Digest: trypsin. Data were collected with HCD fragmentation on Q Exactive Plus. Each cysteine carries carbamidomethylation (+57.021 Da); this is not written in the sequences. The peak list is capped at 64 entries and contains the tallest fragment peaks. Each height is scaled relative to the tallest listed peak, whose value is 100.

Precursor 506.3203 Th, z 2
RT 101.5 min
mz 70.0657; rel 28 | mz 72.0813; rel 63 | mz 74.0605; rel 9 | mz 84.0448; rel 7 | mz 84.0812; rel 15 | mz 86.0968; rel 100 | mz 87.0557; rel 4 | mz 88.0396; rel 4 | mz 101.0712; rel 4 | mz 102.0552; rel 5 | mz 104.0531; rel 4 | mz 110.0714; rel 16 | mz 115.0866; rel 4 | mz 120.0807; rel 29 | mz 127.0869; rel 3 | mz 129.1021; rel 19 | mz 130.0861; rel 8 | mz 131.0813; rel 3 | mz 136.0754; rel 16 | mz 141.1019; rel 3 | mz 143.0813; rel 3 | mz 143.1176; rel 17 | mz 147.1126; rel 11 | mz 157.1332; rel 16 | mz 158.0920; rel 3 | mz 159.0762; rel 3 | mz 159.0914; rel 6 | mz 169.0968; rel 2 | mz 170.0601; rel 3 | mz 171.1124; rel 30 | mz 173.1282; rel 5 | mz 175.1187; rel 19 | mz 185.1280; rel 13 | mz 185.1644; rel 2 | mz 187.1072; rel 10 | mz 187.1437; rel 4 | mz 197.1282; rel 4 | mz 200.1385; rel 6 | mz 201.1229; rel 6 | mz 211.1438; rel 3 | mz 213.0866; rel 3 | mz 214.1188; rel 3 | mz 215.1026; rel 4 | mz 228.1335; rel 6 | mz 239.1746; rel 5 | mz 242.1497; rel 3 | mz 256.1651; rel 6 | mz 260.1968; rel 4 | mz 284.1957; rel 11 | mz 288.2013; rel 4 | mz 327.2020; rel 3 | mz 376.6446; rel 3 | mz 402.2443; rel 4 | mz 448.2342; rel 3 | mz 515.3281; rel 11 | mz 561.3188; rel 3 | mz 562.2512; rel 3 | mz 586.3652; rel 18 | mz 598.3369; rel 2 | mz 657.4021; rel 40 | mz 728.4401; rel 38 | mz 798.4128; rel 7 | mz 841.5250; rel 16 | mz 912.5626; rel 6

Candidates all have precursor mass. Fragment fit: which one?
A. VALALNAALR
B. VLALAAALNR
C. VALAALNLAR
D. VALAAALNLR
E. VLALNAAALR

Choose D, VALAAALNLR. Matched b and y ions stand at 8 for A, 5 for B, 8 for C, 11 for D and 5 for E.

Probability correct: 0.99
Fragment matches: 175.1187 -> y1 +R, 288.2013 -> y2 +L, 402.2443 -> y3 +N, 515.3281 -> y4 +L, 586.3652 -> y5 +A, 657.4021 -> y6 +A, 728.4401 -> y7 +A, 841.5250 -> y8 +L, 912.5626 -> y9 +A, 171.1124 -> b2 +VA, 284.1957 -> b3 +L, 158.0920 -> y1-NH3, 143.1176 -> a2, 115.0866 -> internal AA-CO, 143.0813 -> internal AA, 157.1332 -> internal AL-CO, 185.1280 -> internal AL, 200.1385 -> internal LN-CO, 214.1188 -> internal AAA, 228.1335 -> internal LN, 256.1651 -> internal ALA, 327.2020 -> internal ALAA, 72.0813 -> immonium V, 86.0968 -> immonium L/I, 87.0557 -> immonium N